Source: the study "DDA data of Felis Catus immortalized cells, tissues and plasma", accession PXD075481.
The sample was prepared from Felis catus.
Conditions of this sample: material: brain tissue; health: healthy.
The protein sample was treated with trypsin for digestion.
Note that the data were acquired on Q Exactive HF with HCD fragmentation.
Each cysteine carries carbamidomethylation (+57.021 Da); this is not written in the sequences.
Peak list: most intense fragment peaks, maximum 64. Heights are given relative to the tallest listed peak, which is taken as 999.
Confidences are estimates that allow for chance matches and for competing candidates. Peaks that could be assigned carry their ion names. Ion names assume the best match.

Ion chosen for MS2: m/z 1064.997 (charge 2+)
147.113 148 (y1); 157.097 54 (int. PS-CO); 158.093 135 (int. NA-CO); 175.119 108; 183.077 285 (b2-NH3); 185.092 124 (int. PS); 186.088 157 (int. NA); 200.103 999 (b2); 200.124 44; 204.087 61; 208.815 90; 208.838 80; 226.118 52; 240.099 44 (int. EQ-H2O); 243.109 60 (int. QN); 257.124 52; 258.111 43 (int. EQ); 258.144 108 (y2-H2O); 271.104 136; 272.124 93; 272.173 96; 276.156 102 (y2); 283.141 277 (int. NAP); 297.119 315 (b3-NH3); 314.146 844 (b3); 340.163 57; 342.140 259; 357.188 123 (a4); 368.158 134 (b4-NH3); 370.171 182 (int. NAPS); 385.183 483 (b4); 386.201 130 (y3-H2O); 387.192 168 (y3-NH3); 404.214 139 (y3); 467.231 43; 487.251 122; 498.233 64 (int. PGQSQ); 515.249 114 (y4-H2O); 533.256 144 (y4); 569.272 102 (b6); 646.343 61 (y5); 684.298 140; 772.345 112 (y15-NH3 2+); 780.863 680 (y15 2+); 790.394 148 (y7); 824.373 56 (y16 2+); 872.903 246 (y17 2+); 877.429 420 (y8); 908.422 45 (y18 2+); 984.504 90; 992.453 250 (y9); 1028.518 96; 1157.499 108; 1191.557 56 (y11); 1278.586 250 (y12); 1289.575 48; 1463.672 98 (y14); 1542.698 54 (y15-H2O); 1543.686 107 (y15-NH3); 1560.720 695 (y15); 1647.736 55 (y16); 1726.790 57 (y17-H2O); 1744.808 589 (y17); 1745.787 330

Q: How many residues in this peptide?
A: The peptide is 21 residues long.

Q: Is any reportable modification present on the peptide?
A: No, nothing to report.

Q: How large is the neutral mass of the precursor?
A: Mass (neutral) 2127.979 Da, computed as (m/z − 1.00728) × 2.

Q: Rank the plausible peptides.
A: AQNAPSPGQSQADSGSLEQEK [99%]

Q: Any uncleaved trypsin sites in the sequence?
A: There are none.

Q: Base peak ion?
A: m/z: 200.103 | Ion: b2 | Description: the first 2 residues (AQ), charge 1+